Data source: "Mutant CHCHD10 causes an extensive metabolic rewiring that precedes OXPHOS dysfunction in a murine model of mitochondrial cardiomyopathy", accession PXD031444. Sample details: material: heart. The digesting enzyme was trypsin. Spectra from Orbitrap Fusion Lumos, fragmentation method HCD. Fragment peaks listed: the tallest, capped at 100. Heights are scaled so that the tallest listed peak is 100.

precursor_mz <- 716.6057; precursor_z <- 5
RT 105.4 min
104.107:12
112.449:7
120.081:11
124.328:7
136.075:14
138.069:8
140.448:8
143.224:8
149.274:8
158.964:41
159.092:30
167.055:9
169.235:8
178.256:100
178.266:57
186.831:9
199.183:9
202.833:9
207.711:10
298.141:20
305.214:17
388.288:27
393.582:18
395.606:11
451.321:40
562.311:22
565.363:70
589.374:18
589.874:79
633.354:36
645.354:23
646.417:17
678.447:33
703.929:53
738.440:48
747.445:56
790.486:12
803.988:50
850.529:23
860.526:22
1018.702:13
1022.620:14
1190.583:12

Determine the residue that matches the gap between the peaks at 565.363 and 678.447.
Gap: 113.084 | Match: leucine or isoleucine (L/I) | Residue mass: 113.084

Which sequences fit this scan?
[+304.2071]-GEAALK[+304.2071]IDSIISQDSAWYTATAINK[+304.2071] (confident)

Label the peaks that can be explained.
Y immonium at 136.075; W immonium at 159.092; intact tag at 305.214; y1 at 451.321; b3 at 562.311; y2 at 565.363; b6²⁺ at 589.874; b4 at 633.354; b7²⁺ at 646.417; y3 at 678.447; b8²⁺ at 703.929; b9-H2O²⁺ at 738.440; b9²⁺ at 747.445; b10²⁺ at 803.988; y5 at 850.529; b11²⁺ at 860.526; y7 at 1022.620